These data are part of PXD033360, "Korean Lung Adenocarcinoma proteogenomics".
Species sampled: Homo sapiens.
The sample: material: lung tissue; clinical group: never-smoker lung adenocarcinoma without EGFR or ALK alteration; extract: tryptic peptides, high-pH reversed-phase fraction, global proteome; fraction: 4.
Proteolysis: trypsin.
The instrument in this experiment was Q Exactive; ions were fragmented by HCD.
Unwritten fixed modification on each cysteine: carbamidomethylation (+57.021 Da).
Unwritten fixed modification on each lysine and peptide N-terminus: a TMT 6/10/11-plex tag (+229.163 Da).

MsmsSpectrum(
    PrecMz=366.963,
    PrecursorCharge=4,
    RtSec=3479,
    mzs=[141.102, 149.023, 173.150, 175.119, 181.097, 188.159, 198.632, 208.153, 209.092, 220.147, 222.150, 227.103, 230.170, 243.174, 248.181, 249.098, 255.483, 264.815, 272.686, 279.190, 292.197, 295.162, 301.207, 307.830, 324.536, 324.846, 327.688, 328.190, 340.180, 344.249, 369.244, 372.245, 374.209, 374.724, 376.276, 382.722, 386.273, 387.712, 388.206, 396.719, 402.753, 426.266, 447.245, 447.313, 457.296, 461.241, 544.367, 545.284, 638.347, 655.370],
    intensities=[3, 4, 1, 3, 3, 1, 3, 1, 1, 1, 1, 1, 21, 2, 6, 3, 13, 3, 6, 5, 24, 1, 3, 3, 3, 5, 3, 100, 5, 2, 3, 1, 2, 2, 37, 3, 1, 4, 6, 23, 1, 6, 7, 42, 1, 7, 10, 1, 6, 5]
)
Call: RGPDHQ[Deamidated]PAK - high, 99%
Modified residues: deamidation on Q6
Calculated mass: 1463.8251 Da
Explained intensity: 72%
Cleavages seen: 7 of 8
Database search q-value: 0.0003
Species: Homo sapiens
Observed mass: 1463.823 Da
Order not fixed by the main ion series: P3-D4
Assigned peaks: b4^2 328.190, y2 447.313, y1 376.276, b5^2 396.719, tag ion 230.170, y3 544.367, b6^2 461.241, y3^2 272.686, b2-NH3 426.266, b5-NH3^2 388.206, b4-NH3 638.347, b4 655.370, b7^3 340.180, b5-H2O^2 387.712, b5^3 264.815, b6^3 307.830, b2^2 222.150, b1 386.273, b8^2 545.284, int Q[Deamidated]P 227.103